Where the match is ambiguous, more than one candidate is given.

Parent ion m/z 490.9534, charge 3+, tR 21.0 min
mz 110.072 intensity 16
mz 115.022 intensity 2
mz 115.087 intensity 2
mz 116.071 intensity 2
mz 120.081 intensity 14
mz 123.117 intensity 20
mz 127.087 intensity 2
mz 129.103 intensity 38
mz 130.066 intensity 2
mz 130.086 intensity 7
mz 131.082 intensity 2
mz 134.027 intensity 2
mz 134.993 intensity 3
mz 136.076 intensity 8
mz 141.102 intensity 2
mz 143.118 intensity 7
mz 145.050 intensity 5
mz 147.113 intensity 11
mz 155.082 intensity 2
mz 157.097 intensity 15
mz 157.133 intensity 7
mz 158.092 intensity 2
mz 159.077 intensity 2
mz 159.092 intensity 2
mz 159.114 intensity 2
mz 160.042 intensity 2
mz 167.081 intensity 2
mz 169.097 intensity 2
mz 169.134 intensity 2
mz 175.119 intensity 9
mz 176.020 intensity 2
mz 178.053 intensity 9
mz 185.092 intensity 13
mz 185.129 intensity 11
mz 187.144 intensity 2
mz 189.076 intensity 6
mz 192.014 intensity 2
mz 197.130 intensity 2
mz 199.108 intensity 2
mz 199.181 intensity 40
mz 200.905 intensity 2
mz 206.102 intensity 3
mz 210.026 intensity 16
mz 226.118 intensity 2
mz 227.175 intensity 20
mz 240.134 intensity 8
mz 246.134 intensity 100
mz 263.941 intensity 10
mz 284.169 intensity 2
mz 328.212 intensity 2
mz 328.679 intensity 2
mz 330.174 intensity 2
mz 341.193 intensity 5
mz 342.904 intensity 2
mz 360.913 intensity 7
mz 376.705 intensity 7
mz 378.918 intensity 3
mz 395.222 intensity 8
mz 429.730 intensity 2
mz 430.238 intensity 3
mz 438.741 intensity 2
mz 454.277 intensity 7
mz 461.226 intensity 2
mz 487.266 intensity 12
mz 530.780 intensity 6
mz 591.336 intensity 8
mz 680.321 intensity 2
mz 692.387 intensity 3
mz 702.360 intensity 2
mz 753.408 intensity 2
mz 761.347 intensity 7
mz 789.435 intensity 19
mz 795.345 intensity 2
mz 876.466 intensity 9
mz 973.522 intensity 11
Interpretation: ILIASPSPTHIH(+57.02)K
Chance of being right: 0.75
Measured neutral mass: 1469.838 Da
Ions assigned:
- y1, 147.113
- y2, 341.193
- y3, 454.277
- y4, 591.336
- y5, 692.387
- y6, 789.435
- y6 2+, 395.222
- y7, 876.466
- y7 2+, 438.741
- y8, 973.522
- y8 2+, 487.266
- y9 2+, 530.780
- b2, 227.175
- y1-H2O, 129.103
- y1-NH3, 130.086
- y7-H2O 2+, 429.730
- a2, 199.181
- imm H, 110.072

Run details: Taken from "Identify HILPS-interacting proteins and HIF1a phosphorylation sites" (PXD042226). Material from Homo sapiens was analysed. The proteins underwent trypsin digestion. Instrument: Q Exactive, HCD.